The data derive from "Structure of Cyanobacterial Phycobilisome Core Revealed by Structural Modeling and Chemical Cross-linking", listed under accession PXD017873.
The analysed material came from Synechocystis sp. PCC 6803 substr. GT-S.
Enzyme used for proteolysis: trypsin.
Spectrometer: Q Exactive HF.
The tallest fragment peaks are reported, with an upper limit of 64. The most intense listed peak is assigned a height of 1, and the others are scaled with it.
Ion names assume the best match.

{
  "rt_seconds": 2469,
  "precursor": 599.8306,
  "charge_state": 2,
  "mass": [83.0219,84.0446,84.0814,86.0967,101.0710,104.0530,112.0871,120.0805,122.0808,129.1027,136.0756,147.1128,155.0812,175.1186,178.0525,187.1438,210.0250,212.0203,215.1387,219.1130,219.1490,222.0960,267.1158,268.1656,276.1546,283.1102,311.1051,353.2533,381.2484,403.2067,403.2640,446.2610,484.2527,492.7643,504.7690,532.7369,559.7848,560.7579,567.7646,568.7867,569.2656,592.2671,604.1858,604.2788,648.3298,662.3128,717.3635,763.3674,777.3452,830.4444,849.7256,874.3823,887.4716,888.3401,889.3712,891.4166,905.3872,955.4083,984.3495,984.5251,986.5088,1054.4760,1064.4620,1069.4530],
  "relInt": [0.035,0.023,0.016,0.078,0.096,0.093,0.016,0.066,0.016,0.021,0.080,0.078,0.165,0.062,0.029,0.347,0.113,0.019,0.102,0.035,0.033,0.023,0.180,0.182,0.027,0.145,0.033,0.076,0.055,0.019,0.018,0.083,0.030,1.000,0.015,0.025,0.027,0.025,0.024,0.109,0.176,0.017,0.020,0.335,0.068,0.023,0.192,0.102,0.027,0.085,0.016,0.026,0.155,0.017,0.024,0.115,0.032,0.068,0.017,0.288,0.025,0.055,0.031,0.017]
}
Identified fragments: 175.1186 is y1 +R, 403.2067 is y3 +NN, 604.2788 is y5 +SN, 717.3635 is y6 +I, 830.4444 is y7 +L, 887.4716 is y8 +G, 984.5251 is y9 +P, 492.7643 is y9^2, 215.1387 is b2 +TI, 484.2527 is y9-17^2, 187.1438 is a2, 155.0812 is int. PG, 268.1656 is int. IPG, 381.2484 is int. IPGL, 86.0967 is imm(L/I), 112.0871 is imm(R-17)
Ranked matches:
* TIPGLISNNNR (prob. 0.99)
PTMs: none | Chemical formula: C50H87N17O17 | Mass error: +0.1 ppm | Neutral mass: 1197.647 Da